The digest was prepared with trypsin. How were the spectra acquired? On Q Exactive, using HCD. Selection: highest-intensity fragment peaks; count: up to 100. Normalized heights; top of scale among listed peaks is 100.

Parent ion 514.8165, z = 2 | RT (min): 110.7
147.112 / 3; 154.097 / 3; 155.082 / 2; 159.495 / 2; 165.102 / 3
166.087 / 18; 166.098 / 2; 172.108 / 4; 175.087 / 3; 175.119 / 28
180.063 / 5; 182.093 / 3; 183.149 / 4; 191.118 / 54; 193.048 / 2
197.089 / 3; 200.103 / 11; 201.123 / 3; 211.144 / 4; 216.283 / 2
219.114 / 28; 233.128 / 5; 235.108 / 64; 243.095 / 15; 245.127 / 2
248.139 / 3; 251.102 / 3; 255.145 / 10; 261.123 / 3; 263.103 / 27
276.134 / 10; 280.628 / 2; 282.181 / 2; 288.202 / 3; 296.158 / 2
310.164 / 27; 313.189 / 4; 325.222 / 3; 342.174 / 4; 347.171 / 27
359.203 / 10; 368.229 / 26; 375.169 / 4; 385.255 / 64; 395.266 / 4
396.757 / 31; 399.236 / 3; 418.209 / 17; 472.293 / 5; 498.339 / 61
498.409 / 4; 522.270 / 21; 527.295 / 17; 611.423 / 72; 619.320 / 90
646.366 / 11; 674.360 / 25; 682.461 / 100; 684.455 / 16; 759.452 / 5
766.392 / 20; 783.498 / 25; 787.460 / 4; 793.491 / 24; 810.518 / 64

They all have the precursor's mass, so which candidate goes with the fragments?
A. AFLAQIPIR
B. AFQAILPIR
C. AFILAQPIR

B, peptide AFQAILPIR.

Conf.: firm, 99%
Assigned peaks:
682.461 → y6+
611.423 → y5+
385.255 → y3+
810.518 → y7+
498.339 → y4+
191.118 → a2+
219.114 → b2+
175.119 → y1+
347.171 → b3+
368.229 → y3-NH3+
793.491 → y7-NH3+
418.209 → b4+
200.103 → int QA
276.134 → int FQ
211.144 → int LP
172.108 → int QA-CO
183.149 → int LP-CO
313.189 → int QAI
395.266 → int AILP
288.202 → y2+
248.139 → int FQ-CO